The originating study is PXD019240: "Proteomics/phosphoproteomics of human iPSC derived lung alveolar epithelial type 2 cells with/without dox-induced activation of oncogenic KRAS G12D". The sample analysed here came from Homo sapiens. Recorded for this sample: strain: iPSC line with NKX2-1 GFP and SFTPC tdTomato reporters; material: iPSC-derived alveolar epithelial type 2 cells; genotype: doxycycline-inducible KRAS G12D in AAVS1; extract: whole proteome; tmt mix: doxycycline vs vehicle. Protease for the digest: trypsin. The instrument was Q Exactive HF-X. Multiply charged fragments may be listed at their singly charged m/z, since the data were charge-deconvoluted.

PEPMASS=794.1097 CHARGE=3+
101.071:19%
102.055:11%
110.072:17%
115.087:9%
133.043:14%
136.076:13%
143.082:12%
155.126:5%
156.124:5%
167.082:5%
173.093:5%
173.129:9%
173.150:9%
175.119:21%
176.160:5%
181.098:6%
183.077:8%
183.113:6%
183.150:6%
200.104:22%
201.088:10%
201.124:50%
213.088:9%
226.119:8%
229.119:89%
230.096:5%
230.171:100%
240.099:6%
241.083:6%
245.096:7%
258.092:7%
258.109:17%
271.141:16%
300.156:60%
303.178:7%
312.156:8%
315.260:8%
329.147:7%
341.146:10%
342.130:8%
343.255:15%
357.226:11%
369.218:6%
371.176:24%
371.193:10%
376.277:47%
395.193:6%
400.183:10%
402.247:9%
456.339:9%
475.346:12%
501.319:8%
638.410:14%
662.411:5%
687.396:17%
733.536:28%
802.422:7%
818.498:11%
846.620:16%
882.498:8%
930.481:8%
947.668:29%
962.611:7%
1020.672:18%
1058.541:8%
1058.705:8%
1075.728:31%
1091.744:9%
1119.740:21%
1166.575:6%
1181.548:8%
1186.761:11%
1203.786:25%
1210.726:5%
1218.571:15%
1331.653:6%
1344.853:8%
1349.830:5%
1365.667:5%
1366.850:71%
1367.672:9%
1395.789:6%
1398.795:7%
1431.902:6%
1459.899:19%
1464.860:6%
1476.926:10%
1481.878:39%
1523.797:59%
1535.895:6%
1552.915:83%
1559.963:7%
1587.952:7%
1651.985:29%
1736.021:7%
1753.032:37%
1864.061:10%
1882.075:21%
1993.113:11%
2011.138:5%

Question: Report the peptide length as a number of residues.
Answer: It has 17 residues.

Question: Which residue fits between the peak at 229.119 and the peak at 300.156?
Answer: Spacing 71.037 -> alanine (A), residue mass 71.037.

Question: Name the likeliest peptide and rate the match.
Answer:
1) VEAAQETVADYQQTIK(+229.16)K(+229.16), probability 99%

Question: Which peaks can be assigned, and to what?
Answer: 376.277 = y1 +K(+229.16), 733.536 = y2 +K(+229.16), 846.620 = y3 +I, 947.668 = y4 +T, 1075.728 = y5 +Q, 1203.786 = y6 +Q, 1366.850 = y7 +Y, 1481.878 = y8 +D, 1552.915 = y9 +A, 1651.985 = y10 +V, 1753.032 = y11 +T, 1882.075 = y12 +E, 229.119 = b2 +VE, 300.156 = b3 +A, 371.193 = b4 +A, 1058.705 = y5-NH3, 1186.761 = y6-NH3, 1349.830 = y7-NH3, 1464.860 = y8-NH3, 1535.895 = y9-NH3, 1864.061 = y12-H2O, 1993.113 = y13-NH3, 201.124 = a2, 115.087 = internal AA-CO, 143.082 = internal AA, 173.093 = internal EA-CO, 183.077 = internal EA-H2O, 200.104 = internal AQ, 201.088 = internal EA, 240.099 = internal QE-H2O, 258.109 = internal QE, 271.141 = internal AAQ, 329.147 = internal AQE, 400.183 = internal EAAQ, 101.071 = imm(Q), 102.055 = imm(E), 136.076 = imm(Y), 230.171 = cleaved tag

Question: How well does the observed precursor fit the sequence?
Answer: Calculation gives m/z 794.1090, hence an error of +0.9 ppm.

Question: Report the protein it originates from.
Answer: Dynactin subunit 1 (DCTN1, Q14203), residues 503 to 519.